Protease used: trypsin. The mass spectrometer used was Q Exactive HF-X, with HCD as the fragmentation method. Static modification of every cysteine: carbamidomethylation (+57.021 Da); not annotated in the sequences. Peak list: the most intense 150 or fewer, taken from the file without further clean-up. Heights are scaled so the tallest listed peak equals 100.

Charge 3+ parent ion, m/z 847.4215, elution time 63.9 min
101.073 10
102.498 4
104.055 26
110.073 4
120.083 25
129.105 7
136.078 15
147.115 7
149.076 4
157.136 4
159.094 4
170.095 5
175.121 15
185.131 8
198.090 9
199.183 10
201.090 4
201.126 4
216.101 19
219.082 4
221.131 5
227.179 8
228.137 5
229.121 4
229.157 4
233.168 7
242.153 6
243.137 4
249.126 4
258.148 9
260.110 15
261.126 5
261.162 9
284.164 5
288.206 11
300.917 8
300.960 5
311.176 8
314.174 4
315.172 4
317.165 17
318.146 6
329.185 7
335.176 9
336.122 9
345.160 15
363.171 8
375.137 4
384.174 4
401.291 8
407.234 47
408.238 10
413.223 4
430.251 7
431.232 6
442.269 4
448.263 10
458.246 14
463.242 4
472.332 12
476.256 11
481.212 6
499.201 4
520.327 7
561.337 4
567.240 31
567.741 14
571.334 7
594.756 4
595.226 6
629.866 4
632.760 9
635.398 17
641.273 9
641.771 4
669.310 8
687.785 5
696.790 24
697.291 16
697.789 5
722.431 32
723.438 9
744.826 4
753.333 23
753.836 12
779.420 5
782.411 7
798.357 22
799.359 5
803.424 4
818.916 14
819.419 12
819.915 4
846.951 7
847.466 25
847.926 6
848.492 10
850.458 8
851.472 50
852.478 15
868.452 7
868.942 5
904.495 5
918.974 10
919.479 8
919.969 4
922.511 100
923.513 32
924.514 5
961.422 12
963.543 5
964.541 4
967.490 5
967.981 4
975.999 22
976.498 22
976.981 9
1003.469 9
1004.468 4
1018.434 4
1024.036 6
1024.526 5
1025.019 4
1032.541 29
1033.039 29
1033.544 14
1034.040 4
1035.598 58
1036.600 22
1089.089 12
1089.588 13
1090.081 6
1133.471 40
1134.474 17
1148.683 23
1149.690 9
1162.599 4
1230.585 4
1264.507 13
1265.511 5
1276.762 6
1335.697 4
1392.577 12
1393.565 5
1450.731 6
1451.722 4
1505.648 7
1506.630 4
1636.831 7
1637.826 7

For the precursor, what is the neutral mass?
The calculation (m/z − 1.00728) × 3 returns 2539.243 Da.

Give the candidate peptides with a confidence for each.
M(ox)VHN(deam)GIEYGDMQLIAESYALLR (almost certain)

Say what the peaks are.
y1 +R	175.121
y2 +L	288.206
y3 +L	401.291
y4 +A	472.332
y5 +Y	635.398
y6 +S	722.431
y7 +E	851.472
y8 +A	922.511
y9 +I	1035.598
y10 +L	1148.683
b3 +M(ox)VH	384.174
b4 +N(deam)	499.201
b6 +GI	669.310
b7 +E	798.357
b8 +Y	961.422
b8++	481.212
b9 +G	1018.434
b10 +D	1133.471
b10++	567.240
b11 +M	1264.507
b11++	632.760
b12 +Q	1392.577
b12++	696.790
b13 +L	1505.648
b13++	753.333
y8-H2O	904.495
y11-H2O++	629.866
b12-H2O++	687.785
b13-NH3++	744.826
internal IA-CO	157.136
internal IA	185.131
internal LI-CO	199.183
internal AE	201.090
internal LI	227.179
internal QL	242.153
internal IE	243.137
internal MQ	260.110
internal IAE	314.174
internal YGD	336.122
internal DMQ	375.137
Q immonium	101.073
M immonium	104.055
H immonium	110.073
Y immonium	136.078
b10++ iso1	567.741
b12++ iso1	697.291
b12++ iso2	697.789
y6 iso1	723.438
b13++ iso1	753.836
b7 iso1	799.359
y7 iso1	852.478
y8 iso1	923.513
y8 iso2	924.514
y9 iso1	1036.600
b10 iso1	1134.474
y10 iso1	1149.690
b11 iso1	1265.511

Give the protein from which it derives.
6-phosphogluconate dehydrogenase, decarboxylating (gndA, A0AAW9K7Q2, Carnobacterium maltaromaticum), residues 185 to 206.